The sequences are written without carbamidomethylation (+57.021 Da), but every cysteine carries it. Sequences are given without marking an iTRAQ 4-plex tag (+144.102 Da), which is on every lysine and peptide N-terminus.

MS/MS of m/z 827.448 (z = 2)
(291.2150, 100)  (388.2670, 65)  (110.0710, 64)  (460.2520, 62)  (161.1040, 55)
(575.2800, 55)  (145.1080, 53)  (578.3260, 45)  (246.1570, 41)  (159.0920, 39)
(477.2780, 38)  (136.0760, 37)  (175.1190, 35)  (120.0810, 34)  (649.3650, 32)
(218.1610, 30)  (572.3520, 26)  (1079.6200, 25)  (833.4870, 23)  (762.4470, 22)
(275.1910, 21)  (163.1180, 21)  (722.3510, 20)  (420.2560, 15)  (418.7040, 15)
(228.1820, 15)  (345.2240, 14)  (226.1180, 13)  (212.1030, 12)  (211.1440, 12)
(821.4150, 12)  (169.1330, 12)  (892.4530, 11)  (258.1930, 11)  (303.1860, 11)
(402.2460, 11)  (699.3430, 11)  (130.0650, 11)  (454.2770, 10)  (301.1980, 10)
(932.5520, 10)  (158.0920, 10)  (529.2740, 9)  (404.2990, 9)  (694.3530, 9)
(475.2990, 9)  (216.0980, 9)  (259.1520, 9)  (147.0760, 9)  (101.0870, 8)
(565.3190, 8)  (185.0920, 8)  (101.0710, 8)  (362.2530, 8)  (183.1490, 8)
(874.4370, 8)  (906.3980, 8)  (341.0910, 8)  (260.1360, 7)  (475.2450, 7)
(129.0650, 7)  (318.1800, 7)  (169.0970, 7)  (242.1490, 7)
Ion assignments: 291.2150: y1+; 460.2520: b3+; 575.2800: b4+; 145.1080: intact tag; 578.3260: y4+; 246.1570: b1+; 477.2780: y3+; 120.0810: immonium F; 649.3650: y5+; 218.1610: a1+; 1079.6200: y9+; 833.4870: y7+; 762.4470: y6+; 722.3510: b5+; 420.2560: y2+; 345.2240: b2+; 821.4150: b6+; 892.4530: b7+; 402.2460: y2-H2O+; 932.5520: y8+; 694.3530: a5+; 874.4370: b7-H2O+; 318.1800: internal FVA
Candidate: TVDN[+0.9840]FVALATGEK [high, 99%]
Modified residues: deamidation on N4 | Calculated monoisotopic mass: 1652.8865 Da | Bond coverage: 12 of 12 | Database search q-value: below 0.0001 | Source protein: Peptidyl-prolyl cis-trans isomerase B (Ppib, P24369) | Protein positions: 72-84 | Taxon: Mus musculus | Neutral mass: 1652.881 Da | Stretches of unproven order: none

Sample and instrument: Sampled organism(s): Mus musculus. The sample: material: sperm; itraq mix: Cmtm4 knockout and wild type. Cleavage enzyme: trypsin. MS instrument: Q Exactive.